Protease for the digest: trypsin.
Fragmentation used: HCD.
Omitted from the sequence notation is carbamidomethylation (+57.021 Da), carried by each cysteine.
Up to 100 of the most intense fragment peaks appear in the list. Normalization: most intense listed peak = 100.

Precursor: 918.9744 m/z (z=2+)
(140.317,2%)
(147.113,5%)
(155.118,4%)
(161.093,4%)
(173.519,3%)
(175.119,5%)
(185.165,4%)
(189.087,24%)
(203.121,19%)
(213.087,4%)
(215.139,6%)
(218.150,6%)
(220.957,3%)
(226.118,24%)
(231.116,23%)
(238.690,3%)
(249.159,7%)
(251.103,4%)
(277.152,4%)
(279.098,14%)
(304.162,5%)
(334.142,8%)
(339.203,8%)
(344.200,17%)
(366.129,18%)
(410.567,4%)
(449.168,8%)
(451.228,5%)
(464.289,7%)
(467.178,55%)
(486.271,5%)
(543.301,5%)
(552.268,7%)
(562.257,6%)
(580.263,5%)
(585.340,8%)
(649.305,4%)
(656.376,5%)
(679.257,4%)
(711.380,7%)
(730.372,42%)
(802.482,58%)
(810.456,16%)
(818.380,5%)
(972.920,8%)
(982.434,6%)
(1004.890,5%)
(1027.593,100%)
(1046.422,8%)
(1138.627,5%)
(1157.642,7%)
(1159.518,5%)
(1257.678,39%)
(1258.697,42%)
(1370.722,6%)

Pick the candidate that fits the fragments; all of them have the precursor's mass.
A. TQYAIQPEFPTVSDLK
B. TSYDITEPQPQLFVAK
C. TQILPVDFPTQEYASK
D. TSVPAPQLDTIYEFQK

TSYDITEPQPQLFVAK, choice B. Matched b and y ions per candidate: 1 for A, 9 for B, 1 for C and 2 for D.

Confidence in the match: 99%
Assignments: 147.113 [y1] | 161.093 [a2] | 189.087 [b2] | 215.139 [internal-IT] | 218.150 [y2] | 226.118 [internal-PQ] | 251.103 [internal-SY] | 279.098 [internal-YD] | 334.142 [b3-18] | 339.203 [internal-PQL] | 366.129 [internal-SYD] | 449.168 [b4-18] | 451.228 [internal-PQPQ] | 464.289 [y4] | 467.178 [b4] | 486.271 [internal-PQLF] | 552.268 [a5] | 562.257 [b5-18] | 580.263 [b5] | 585.340 [internal-PQLFV] | 656.376 [internal-PQLFVA] | 711.380 [internal-PQPQLF] | 802.482 [y7] | 1027.593 [y9] | 1138.627 [y10-18] | 1257.678 [y11]